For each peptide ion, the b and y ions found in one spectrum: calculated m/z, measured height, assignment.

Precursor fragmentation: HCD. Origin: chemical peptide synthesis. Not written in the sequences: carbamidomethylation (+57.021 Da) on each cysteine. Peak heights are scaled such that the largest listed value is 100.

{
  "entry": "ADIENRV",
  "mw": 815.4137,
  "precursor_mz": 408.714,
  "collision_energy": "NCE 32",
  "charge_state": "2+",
  "mzs": [118.086, 187.071, 274.187, 300.155, 315.682, 388.230, 517.273, 630.357, 745.384],
  "intensities": [11, 19, 4, 1, 3, 48, 100, 55, 28],
  "assignment": ["y1+", "b2+", "y2+", "b3+", "y5++", "y3+", "y4+", "y5+", "y6+"]
}

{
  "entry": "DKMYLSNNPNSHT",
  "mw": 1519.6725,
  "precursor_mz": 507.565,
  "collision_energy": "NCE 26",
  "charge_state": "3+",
  "mzs": [120.066, 244.129, 257.124, 269.620, 278.130, 326.162, 335.151, 344.156, 369.678, 375.170, 392.173, 426.700, 458.199, 483.721, 492.231, 538.233, 555.252, 651.317, 669.295, 738.349, 783.338, 852.392, 966.435],
  "intensities": [12, 10, 5, 2, 58, 5, 7, 7, 4, 6, 4, 2, 11, 14, 4, 32, 100, 57, 16, 11, 5, 13, 7],
  "assignment": ["y1+", "b2+", "y2+", "b4++", "y5++", "b5++", "y6++", "y3+", "b6++", "b3+", "y7++", "b7++", "y4+", "b8++", "y9++", "b4+", "y5+", "b5+", "y6+", "b6+", "y7+", "b7+", "b8+"]
}

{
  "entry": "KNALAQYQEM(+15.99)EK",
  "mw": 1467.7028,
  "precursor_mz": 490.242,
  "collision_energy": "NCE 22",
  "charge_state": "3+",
  "mzs": [147.113, 249.655, 276.155, 276.620, 313.685, 314.182, 340.650, 395.216, 422.181, 423.191, 427.266, 459.246, 498.303, 552.233, 626.362, 670.811, 680.292, 789.425, 843.355, 971.414],
  "intensities": [7, 5, 4, 4, 29, 14, 16, 18, 38, 12, 28, 10, 39, 74, 100, 9, 75, 21, 62, 5],
  "assignment": ["y1+", "b5++", "y2+", "y4++", "b6++", "b3+", "y5++", "b7++", "y6++", "y3+", "b4+", "b8++", "b5+", "y4+", "b6+", "y11++", "y5+", "b7+", "y6+", "y7+"]
}